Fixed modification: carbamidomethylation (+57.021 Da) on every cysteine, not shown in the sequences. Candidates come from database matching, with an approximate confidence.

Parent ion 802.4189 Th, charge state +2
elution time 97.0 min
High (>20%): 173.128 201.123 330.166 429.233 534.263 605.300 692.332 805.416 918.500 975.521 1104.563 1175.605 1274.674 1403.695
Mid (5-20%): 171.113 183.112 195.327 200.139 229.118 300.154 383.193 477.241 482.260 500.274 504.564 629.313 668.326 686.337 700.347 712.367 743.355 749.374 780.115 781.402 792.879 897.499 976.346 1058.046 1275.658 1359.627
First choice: TVEVAEGILSAGSSRQ
Assignment confidence: firm, 99%
Competing matches: none
PTMs: none; Molecular formula: C66H114N20O26; Monoisotopic mass: 1602.8213 Da; Mass error: +1.2 ppm; Backbone bonds with an ion: 11 of 15; Precursor neutral mass: 1602.823 Da; Stretches of unproven order: T1-V2, S13-Q16
Explained peaks: 477.241 [y4] | 534.263 [y5] | 605.300 [y6] | 692.332 [y7] | 805.416 [y8] | 918.500 [y9] | 975.521 [y10] | 1104.563 [y11] | 1175.605 [y12] | 1274.674 [y13] | 201.123 [b2] | 330.166 [b3] | 429.233 [b4] | 500.274 [b5] | 629.313 [b6] | 686.337 [b7] | 183.112 [b2-18] | 482.260 [b5-18] | 668.326 [b7-18] | 781.402 [b8-18] | 173.128 [a2] | 171.113 [internal VA] | 229.118 [internal VE] | 300.154 [internal EVA]

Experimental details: The analysed material came from Aquifex aeolicus. The sample: strain: VF5; material: cells; medium: SME mineral medium with H2/CO2 and thiosulfate; time: late exponential phase; extract: soluble fraction. Protein digestion was performed with trypsin. Setup: Q Exactive, HCD.